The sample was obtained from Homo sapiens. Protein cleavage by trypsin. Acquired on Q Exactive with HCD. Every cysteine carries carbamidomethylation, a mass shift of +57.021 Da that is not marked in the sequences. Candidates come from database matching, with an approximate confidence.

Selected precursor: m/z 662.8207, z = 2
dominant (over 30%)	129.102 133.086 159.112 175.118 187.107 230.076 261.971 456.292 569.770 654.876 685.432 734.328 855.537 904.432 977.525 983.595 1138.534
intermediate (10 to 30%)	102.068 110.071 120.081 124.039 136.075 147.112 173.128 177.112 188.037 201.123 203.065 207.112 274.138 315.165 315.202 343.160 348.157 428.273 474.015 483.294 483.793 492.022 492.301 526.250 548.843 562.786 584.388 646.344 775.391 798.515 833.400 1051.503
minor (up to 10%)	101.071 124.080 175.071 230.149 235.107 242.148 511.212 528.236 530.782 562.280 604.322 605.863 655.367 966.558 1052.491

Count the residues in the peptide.
It has 11 residues.

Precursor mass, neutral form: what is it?
Using (m/z − 1.00728) × 2, the mass is 1323.627 Da.

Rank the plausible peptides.
SVSFEEDDKIR [very high, 99%]

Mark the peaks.
159.112 is a2; 569.770 is y9++; 1138.534 is y9; 187.107 is b2; 175.118 is y1; 904.432 is y7; 775.391 is y6; 120.081 is imm(F); 526.250 is y8++; 315.165 is y5-NH3++; 1051.503 is y8; 274.138 is b3; 646.344 is y5